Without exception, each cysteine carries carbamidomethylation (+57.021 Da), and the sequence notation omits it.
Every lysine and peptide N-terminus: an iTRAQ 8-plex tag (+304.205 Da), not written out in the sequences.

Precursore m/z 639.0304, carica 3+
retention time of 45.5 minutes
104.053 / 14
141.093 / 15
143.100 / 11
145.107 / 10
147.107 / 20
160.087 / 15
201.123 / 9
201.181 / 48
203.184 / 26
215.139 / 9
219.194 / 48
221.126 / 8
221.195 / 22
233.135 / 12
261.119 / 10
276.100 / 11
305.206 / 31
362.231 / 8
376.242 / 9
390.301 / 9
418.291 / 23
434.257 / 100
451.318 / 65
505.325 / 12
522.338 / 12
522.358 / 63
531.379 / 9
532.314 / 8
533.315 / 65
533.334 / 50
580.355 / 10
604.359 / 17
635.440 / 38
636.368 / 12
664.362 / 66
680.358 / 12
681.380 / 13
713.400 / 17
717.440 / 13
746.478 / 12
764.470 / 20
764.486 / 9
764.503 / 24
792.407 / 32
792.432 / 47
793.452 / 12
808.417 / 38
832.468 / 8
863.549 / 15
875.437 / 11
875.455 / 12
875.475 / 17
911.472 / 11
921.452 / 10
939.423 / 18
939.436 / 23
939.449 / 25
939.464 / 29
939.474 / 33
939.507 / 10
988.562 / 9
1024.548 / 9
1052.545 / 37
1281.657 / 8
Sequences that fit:
- EVMQM(+15.99)LVELAK, probability 0.60
- EVM(+15.99)QMLVELAK, probability 0.40
The doubt is over which residue is modified.
Measured neutral mass: 1914.069 Da
Labelled peaks under the best match:
| m/z | ion |
|---|---|
| 451.318 | y1 |
| 522.358 | y2 |
| 635.440 | y3 |
| 764.486 | y4 |
| 863.549 | y5 |
| 434.257 | b1 |
| 533.315 | b2 |
| 664.362 | b3 |
| 792.432 | b4 |
| 939.464 | b5 |
| 1052.545 | b6 |
| 746.478 | y4-H2O |
| 921.452 | b5-H2O |
| 505.325 | a2 |
| 636.368 | a3 |
| 1024.548 | a6 |
| 276.100 | internal QM(+15.99) |
| 104.053 | imm M |

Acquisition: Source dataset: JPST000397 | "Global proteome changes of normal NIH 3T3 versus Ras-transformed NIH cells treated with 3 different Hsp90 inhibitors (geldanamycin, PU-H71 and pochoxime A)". The material is from Mus musculus. Sample details: material: cultured fibroblast cells; time: 24 h treatment; medium: DMEM with 10% fetal bovine serum; mixed in run: normal NIH-3T3 and Ras-transformed NIH-3T3 cells treated with vehicle (DMSO), geldanamycin, PU-H71 or pochoxime A. The protease here was trypsin. Mass spectrometer used: TripleTOF 5600.